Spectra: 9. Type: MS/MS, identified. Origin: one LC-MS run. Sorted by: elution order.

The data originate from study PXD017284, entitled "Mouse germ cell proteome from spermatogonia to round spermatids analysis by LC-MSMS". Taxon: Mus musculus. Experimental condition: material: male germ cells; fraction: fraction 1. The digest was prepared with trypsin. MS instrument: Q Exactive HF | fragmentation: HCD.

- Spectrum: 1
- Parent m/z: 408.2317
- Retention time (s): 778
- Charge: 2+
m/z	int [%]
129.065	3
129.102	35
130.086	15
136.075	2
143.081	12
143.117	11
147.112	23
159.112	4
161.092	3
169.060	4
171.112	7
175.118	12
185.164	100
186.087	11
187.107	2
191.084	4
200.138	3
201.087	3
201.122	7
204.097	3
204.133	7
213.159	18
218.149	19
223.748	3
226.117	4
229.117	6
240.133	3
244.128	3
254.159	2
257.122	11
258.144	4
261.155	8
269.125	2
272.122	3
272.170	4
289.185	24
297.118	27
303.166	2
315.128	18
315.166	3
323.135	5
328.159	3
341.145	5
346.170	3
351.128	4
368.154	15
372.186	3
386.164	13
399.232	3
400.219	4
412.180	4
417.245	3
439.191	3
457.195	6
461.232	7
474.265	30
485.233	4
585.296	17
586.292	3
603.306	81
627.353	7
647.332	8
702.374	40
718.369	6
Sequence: IVEGQAAK [0.99]
Calculated mass: 814.4549 Da; Precursor mass error: -7.4 ppm; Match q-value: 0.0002; Neutral mass: 814.449 Da; Order taken from the database: none
Fragment matches: y1 (147.112), y2 (218.149), y3 (289.185), y4 (417.245), y5 (474.265), y6 (603.306), y7 (702.374), b2 (213.159), y1-H2O (129.102), y1-NH3 (130.086), y2-H2O (200.138), y2-NH3 (201.122), y4-H2O (399.232), y4-NH3 (400.219), y6-H2O (585.296), a2 (185.164), internal-AA (143.081), internal-GQ (186.087), internal-VE (229.117), internal-GQA (257.122), internal-EGQ-H2O (297.118), internal-EGQ (315.128), internal-GQAA (328.159), internal-EGQA (386.164)

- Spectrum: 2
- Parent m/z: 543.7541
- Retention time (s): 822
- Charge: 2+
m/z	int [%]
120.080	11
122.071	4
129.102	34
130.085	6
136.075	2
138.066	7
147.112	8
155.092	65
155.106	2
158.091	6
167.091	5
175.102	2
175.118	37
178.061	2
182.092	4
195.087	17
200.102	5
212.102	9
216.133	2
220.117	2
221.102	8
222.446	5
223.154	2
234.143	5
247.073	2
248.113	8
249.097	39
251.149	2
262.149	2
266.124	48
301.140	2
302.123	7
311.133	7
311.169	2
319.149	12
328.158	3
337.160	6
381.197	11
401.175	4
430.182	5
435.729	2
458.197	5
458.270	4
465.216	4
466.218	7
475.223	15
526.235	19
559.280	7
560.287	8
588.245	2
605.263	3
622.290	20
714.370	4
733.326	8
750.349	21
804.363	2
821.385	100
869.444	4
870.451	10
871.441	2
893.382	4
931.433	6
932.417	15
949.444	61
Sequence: HQAQFGNER [0.99]
Calculated mass: 1085.5003 Da; Precursor mass error: -6.1 ppm; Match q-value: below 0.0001; Neutral mass: 1085.494 Da; Order taken from the database: G6-E8
Fragment matches: y1 (175.118), y4 (475.223), y5 (622.290), y6 (750.349), y7 (821.385), y8 (949.444), b2 (266.124), b3 (337.160), b4 (465.216), y1-NH3 (158.091), y3-NH3 (401.175), y4-NH3 (458.197), y5-NH3 (605.263), y6-NH3 (733.326), y7-NH3 (804.363), y8-H2O (931.433), y8-NH3 (932.417), y8-H2O++ (466.218), b2-H2O (248.113), b2-NH3 (249.097), b3-H2O (319.149), internal-QA (200.102), internal-QAQ (328.158), immonium F (120.080)

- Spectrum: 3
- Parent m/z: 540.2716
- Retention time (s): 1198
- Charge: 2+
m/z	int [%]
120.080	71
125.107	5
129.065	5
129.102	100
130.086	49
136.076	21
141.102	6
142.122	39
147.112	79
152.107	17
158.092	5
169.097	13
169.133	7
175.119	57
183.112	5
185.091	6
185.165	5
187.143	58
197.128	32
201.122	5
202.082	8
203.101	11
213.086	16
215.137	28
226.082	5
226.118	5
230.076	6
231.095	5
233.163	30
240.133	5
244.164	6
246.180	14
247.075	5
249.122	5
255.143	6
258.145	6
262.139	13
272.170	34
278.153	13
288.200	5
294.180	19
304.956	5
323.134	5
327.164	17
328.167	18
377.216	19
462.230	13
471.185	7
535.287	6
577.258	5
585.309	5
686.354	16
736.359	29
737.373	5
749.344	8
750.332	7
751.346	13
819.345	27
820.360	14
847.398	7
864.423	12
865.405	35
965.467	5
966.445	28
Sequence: LTESNSAMVK [0.99]
Calculated mass: 1078.5329 Da; Precursor mass error: -3.9 ppm; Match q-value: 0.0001; Neutral mass: 1078.529 Da; Order taken from the database: S4-N5, S6-A7
Fragment matches: y1 (147.112), y2 (246.180), y3 (377.216), y5 (535.287), y7 (736.359), y8 (865.405), y9 (966.445), b2 (215.137), y1-H2O (129.102), y1-NH3 (130.086), y8-H2O (847.398), b2-H2O (197.128), a2 (187.143)

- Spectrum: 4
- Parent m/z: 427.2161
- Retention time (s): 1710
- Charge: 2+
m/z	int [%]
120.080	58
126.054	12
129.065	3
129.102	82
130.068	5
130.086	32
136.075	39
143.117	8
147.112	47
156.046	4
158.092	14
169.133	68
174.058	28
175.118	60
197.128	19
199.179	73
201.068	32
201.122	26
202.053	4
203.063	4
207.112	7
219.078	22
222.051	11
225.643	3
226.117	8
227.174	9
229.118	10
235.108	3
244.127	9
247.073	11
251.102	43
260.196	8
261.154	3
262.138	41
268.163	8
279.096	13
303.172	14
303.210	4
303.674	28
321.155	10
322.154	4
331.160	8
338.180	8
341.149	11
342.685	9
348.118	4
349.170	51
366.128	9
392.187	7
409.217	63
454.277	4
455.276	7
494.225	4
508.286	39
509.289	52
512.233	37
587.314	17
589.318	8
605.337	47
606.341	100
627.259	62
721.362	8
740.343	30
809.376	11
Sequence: LLDYSDK [0.99]
Calculated mass: 852.4229 Da; Precursor mass error: -6.1 ppm; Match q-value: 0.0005; Neutral mass: 852.418 Da; Order taken from the database: none
Fragment matches: y1 (147.112), y2 (262.138), y3 (349.170), y4 (512.233), y5 (627.259), y6 (740.343), b2 (227.174), y1-H2O (129.102), y1-NH3 (130.086), y2-H2O (244.127), y3-H2O (331.160), y4-H2O (494.225), a2 (199.179), internal-DYS-H2O (348.118), internal-DYS (366.128), immonium Y (136.075)

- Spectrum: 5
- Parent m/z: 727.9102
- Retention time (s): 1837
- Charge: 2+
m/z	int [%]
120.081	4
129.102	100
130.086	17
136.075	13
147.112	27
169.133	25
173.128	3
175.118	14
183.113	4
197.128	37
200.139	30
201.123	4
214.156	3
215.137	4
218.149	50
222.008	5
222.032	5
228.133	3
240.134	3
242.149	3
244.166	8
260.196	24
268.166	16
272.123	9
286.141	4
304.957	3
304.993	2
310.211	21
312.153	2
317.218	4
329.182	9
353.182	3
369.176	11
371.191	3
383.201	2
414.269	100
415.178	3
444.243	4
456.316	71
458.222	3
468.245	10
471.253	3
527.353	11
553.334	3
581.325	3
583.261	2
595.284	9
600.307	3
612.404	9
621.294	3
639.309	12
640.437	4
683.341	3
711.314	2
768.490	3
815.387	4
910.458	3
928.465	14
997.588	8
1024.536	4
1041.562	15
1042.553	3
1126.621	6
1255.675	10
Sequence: AKEETQQIIPVAK [0.99]
Calculated mass: 1453.8140 Da; Precursor mass error: -5.6 ppm; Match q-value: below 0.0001; Neutral mass: 1453.806 Da; Order taken from the database: A1-K2, T5-Q6
Fragment matches: y1 (147.112), y2 (218.149), y3 (317.218), y4 (414.269), y5 (527.353), y6 (640.437), y7 (768.490), y9 (997.588), y11 (1255.675), b2 (200.139), b3 (329.182), b4 (458.222), b7 (815.387), b8 (928.465), b9 (1041.562), y1-H2O (129.102), y1-NH3 (130.086), y2-NH3 (201.123), b2-NH3 (183.113), b3-NH3 (312.153), b8-H2O (910.458), b9-NH3 (1024.536), internal-PV-CO (169.133), internal-PV (197.128), internal-QI-CO (214.156), internal-QI (242.149), internal-PVA (268.166), internal-IPV (310.211), internal-TQQI (471.253)

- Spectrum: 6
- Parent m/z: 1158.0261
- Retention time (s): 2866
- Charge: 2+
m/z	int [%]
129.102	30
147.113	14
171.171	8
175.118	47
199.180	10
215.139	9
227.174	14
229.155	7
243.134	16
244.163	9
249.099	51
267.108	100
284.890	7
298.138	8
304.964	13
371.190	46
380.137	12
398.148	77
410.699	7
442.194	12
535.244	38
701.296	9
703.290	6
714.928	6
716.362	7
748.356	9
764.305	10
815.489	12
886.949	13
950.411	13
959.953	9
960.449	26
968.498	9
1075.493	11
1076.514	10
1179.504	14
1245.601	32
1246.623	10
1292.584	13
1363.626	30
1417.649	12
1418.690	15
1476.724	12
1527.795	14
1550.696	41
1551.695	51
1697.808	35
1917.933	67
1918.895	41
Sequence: EHMPSQELALTQSVGGDSSADR [0.90]
Calculated mass: 2314.0496 Da; Precursor mass error: -5.1 ppm; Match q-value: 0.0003; Neutral mass: 2314.038 Da; Order taken from the database: E1-H2, P4-E7, T11-Q12, S13-V14, G15-D17, S18-D21
Fragment matches: y1 (175.118), y5 (535.244), y8 (764.305), y10 (950.411), y12 (1179.504), y13 (1292.584), y14 (1363.626), y15 (1476.724), y19 (1917.933), b2 (267.108), b3 (398.148), b2-H2O (249.099), b3-H2O (380.137), internal-LT (215.139), internal-EL (243.134), internal-QEL (371.190), internal-PSQE (442.194)

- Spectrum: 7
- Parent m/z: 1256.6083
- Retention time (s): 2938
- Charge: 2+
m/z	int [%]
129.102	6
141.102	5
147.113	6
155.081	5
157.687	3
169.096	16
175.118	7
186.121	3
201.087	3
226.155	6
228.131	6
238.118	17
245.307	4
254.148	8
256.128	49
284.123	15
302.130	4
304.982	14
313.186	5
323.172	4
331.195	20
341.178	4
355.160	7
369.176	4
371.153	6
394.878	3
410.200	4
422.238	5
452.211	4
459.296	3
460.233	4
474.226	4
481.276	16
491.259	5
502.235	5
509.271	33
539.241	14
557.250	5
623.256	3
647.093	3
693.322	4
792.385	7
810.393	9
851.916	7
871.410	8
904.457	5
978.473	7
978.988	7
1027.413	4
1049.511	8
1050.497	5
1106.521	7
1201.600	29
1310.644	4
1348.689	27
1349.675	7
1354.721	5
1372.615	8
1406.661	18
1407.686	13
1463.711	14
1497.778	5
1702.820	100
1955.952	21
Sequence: DSVPASPGVPAADFPAETEQSKPSK [0.90]
Calculated mass: 2511.2129 Da; Precursor mass error: -4.3 ppm; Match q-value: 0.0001; Neutral mass: 2511.202 Da; Order taken from the database: D1-V3, P4-S6, P7-V9, P10-A11, P15-E17, T18-S21, P23-S24
Fragment matches: y1 (147.113), y3 (331.195), y4 (459.296), y8 (904.457), y11 (1201.600), y12 (1348.689), y13 (1463.711), y16 (1702.820), y16++ (851.916), y19 (1955.952), b3 (302.130), b6 (557.250), b9 (810.393), b11 (978.473), b12 (1049.511), y1-H2O (129.102), y3-H2O (313.186), b3-H2O (284.123), b5-H2O (452.211), b6-H2O (539.241), b8-H2O (693.322), b9-H2O (792.385), internal-PA-CO (141.102), internal-PG (155.081), internal-PA (169.096), internal-AE (201.087), internal-KP (226.155), internal-PAS-H2O (238.118), internal-PGV (254.148), internal-PAS (256.128), internal-SPGV (341.178), internal-PAAD (355.160), internal-PASPG (410.200), internal-PGVPA (422.238), internal-PASPGV (509.271)

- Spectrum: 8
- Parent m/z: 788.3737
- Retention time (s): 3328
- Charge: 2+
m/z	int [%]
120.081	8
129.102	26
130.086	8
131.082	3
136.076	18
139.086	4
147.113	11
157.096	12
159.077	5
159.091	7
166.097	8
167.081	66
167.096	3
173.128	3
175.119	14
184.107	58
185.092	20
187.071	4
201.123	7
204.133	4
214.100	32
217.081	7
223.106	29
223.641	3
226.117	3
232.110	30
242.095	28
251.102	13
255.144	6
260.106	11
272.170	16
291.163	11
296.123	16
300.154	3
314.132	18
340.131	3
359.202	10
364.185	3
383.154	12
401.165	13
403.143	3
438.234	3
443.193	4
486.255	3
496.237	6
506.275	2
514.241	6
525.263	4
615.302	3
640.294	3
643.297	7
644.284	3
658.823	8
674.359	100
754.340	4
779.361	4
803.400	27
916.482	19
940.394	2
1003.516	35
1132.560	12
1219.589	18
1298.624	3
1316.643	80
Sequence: QMPSESLEPAFSPR [0.99]
Calculated mass: 1574.7399 Da; Precursor mass error: -4.5 ppm; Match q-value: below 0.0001; Neutral mass: 1574.733 Da; Order taken from the database: Q1-M2, P9-A10
Fragment matches: y1 (175.119), y2 (272.170), y3 (359.202), y4 (506.275), y6 (674.359), y7 (803.400), y8 (916.482), y9 (1003.516), y10 (1132.560), y11 (1219.589), y12 (1316.643), y12++ (658.823), b2 (260.106), y2-NH3 (255.144), y12-H2O (1298.624), b2-H2O (242.095), b3-NH3 (340.131), a2 (232.110), p-H2O++ (779.361), internal-PS-CO (157.096), internal-PS-H2O (167.081), internal-SL-CO (173.128), internal-PS (185.092), internal-SL (201.123), internal-SE (217.081), internal-PSE-H2O (296.123), internal-PSE (314.132), internal-PSES (401.165), immonium F (120.081)

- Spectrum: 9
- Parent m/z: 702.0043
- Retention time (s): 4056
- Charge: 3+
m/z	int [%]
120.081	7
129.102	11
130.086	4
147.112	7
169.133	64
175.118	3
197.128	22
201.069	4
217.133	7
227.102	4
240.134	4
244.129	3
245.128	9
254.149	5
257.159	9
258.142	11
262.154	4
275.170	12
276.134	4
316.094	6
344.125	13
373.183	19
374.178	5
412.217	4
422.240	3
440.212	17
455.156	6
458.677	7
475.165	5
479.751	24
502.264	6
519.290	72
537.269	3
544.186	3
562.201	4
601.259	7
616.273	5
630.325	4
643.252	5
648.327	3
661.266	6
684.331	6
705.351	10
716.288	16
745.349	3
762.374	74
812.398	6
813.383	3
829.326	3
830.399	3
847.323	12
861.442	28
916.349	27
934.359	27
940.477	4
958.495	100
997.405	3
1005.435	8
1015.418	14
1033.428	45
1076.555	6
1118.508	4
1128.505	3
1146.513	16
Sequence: KDEPMDMSVIPVGGEPFQK [0.99]
Calculated mass: 2103.0017 Da; Precursor mass error: -5.0 ppm; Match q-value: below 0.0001; Neutral mass: 2102.991 Da; Order taken from the database: K1-D2, E3-M5
Fragment matches: y1 (147.112), y2 (275.170), y3 (422.240), y4 (519.290), y5 (648.327), y6 (705.351), y7 (762.374), y8 (861.442), y9 (958.495), y9++ (479.751), b2 (244.129), b5 (601.259), b6 (716.288), b7 (847.323), b8 (934.359), b9 (1033.428), b10 (1146.513), y1-H2O (129.102), y1-NH3 (130.086), y2-H2O (257.159), y2-NH3 (258.142), y4-NH3 (502.264), y5-H2O (630.325), y7-NH3 (745.349), y9-H2O (940.477), b2-NH3 (227.102), b8-H2O (916.349), b8-H2O++ (458.677), b9-H2O (1015.418), b10-H2O (1128.505), a9 (1005.435), a10 (1118.508), internal-PV-CO (169.133), internal-PV (197.128), internal-PF-CO (217.133), internal-PF (245.128), internal-PVG (254.149), internal-FQ (276.134), internal-PMD (344.125), internal-PFQ (373.183), internal-PVGGE (440.212), internal-PMDM (475.165), internal-PMDMS (562.201), internal-PMDMSV (661.266), immonium F (120.081)